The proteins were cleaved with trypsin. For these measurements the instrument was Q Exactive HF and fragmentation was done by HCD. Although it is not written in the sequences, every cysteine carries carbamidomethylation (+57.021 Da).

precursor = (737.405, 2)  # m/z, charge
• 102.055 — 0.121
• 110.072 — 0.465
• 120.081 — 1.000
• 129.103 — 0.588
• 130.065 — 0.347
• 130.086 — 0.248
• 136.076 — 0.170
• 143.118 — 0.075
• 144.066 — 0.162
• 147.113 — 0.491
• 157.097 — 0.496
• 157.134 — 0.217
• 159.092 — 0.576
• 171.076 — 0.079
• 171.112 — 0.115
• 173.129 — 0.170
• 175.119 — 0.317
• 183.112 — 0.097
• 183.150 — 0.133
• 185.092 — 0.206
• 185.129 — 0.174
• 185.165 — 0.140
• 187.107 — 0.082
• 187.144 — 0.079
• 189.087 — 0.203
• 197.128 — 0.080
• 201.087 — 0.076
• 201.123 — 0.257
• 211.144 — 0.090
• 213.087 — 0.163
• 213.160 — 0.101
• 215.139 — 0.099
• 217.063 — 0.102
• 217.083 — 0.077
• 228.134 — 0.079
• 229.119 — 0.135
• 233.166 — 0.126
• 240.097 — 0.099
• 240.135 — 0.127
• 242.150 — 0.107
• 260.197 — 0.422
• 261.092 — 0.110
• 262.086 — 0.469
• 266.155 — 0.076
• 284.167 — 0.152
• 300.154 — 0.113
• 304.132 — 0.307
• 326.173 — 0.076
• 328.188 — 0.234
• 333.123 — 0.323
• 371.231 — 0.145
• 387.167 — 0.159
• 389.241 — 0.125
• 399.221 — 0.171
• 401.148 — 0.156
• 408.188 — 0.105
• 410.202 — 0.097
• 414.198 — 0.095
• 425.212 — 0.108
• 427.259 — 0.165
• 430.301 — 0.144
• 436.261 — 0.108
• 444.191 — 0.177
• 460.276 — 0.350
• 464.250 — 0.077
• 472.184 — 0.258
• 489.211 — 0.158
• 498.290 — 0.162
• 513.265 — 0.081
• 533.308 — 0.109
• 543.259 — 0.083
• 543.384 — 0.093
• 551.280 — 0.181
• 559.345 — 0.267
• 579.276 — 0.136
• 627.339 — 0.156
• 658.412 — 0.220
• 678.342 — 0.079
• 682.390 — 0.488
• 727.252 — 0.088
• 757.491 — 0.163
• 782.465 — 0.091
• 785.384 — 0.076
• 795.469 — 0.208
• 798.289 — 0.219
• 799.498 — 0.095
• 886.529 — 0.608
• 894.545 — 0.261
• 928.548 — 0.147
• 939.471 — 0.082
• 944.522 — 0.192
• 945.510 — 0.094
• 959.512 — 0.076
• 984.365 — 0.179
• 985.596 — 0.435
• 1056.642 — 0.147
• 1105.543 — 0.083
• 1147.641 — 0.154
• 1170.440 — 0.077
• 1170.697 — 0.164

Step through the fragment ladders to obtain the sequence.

Precursor m/z = 737.405, charge = 2+, neutral mass = 1472.795 Da.

y ladder, read from the C-terminal end, beginning with water plus a proton (19.018):
y1 147.113: +128.095 = K
y2 260.197: +113.084 = L/I
y3 389.241: +129.044 = E
y4 460.276: +71.035 = A
y5 559.345: +99.069 = V
y6 658.412: +99.067 = V
y7 757.491: +99.079 = V
y8 886.529: +129.038 = E
y9 985.596: +99.067 = V
y10 1056.642: +71.046 = A
Delta mass, final y ion to intact peptide (MH+): 417.16 = a stretch that the mass alone does not identify

b fragments, read from the N-terminus, starting with one proton (1.007):
b? 157.097: +156.090 = maybe R, or G + V; order not shown
b? 304.132: +147.035 = M(+15.99)
b? 489.211: +185.079 = maybe A + N, or G + Q; order not shown

Joining the ladders at b 304.132 and y 1056.642: 114.04 = N

Putting the steps together: [gap 156.090]M(+15.99)NAVEVVVAELK. This is not a full sequence. Any L could be I.

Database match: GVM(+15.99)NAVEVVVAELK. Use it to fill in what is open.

GV weighs 156.090, for the gap of 156.090.
Total: 1472.791 Da calculated, 1472.795 Da from the precursor.

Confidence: confident
Peak labels: 886.529 -> y8, 129.103 -> a2, 157.097 -> b2, 147.113 -> y1, 985.596 -> y9, 260.197 -> y2, 460.276 -> y4, 333.123 -> internal M(+15.99)NA, 304.132 -> b3, 559.345 -> y5, 472.184 -> b5-NH3, 130.086 -> y1-NH3, 328.188 -> internal VEV, 658.412 -> y6, 427.259 -> internal VEVV, 757.491 -> y7, 489.211 -> b5, 401.148 -> b4-NH3, 1056.642 -> y10, 371.231 -> y3-H2O, 240.135 -> b3-CH4SO, 389.241 -> y3, 102.055 -> Imm-E, 300.154 -> internal AVE, 425.212 -> b5-CH4SO, 414.198 -> internal NAVE